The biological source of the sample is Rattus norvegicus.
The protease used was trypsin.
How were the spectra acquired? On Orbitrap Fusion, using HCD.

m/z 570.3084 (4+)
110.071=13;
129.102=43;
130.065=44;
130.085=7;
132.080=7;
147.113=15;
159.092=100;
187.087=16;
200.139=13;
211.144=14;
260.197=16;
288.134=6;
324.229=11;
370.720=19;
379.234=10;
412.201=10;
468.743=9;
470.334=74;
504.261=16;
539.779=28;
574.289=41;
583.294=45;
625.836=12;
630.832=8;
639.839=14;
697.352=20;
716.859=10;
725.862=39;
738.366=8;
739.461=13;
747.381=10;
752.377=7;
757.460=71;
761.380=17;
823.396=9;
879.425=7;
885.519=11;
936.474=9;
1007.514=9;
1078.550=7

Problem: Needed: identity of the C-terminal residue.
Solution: Lysine, K.

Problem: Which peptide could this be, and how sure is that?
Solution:
- AKEDLEHLAASLDGAWTPLLK	0.99

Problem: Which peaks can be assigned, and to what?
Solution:
imm. H	110.071
y1-H2O	129.102
y1-NH3	130.085
y1	147.113
imm. W	159.092
b2	200.139
PL internal	211.144
y2	260.197
WT internal	288.134
PLL internal	324.229
y6-NH3++	370.720
y6++	379.234
b7++	412.201
b8++	468.743
y4	470.334
b9++	504.261
b10++	539.779
b11-H2O++	574.289
b11++	583.294
b12-H2O++	630.832
b12++	639.839
b13++	697.352
b14-H2O++	716.859
b14++	725.862
b15-H2O++	752.377
y6	757.460
b15++	761.380
b7	823.396
y8	885.519
b8	936.474
b9	1007.514
b10	1078.550

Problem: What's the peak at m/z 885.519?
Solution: What appears at m/z 885.519 is y8, namely the last 8 residues (GAWTPLLK), charge 1+.

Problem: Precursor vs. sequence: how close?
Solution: Computed m/z 570.3074, giving +1.8 ppm error.